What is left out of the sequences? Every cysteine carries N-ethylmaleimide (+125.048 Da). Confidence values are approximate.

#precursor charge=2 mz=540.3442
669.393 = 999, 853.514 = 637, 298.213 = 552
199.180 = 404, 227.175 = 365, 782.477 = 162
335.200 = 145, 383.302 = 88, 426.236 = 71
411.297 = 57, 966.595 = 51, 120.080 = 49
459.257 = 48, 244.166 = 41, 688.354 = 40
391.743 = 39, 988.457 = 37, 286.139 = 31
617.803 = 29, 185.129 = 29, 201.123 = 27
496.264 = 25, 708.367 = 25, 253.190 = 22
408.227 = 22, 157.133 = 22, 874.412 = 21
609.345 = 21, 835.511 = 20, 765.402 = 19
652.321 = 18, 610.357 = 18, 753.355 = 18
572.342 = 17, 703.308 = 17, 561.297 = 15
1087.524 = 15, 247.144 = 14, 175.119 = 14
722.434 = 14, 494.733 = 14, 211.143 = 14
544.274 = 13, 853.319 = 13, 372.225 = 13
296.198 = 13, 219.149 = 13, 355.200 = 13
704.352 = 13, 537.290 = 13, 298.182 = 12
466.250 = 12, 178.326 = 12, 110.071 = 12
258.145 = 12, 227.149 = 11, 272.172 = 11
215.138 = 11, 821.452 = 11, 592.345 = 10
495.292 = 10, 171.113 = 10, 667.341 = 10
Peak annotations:
* 669.393 = y6
* 853.514 = y8
* 298.213 = b3
* 199.180 = a2
* 227.175 = b2
* 782.477 = y7
* 335.200 = y6++
* 383.302 = a4
* 426.236 = internal-PLSQ
* 411.297 = b4
* 966.595 = y9
* 459.257 = y4
* 244.166 = y2
* 391.743 = y7++
* 185.129 = internal-LA
* 201.123 = internal-LS
* 157.133 = internal-LA-CO
* 835.511 = y8-H2O
* 572.342 = y5
* 211.143 = internal-LP
* 372.225 = y3
* 355.200 = y3-NH3
Peptide call: LLALPLSQPK, 99%
Mods: none
Elemental formula: C51H90N12O13
Error: -1.1 ppm
Matched intensity: 84%
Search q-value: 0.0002
Measured neutral mass: 1078.674 Da
Residues the ladder does not order: P9-K10
Probable co-eluting peptide: LGDVFVNDAFGTAHR (3+), giving b2 171.113, y1 175.119, b3 286.139, y6 688.354, y8 874.412, y9 988.457, y10 1087.524

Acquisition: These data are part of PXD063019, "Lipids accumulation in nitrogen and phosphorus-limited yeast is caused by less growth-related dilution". Organisms in this study: Yarrowia lipolytica and Rhodotorula toruloides. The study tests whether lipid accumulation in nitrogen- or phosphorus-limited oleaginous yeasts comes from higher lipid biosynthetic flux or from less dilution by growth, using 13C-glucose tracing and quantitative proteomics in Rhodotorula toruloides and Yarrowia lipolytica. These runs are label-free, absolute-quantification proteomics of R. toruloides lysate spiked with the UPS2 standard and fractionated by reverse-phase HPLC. Recorded for this sample: strain: IFO0880; material: cells; method: label-free data-dependent acquisition, Orbitrap Fusion Lumos. Enzymatic digestion was performed using trypsin. Fragmented by HCD.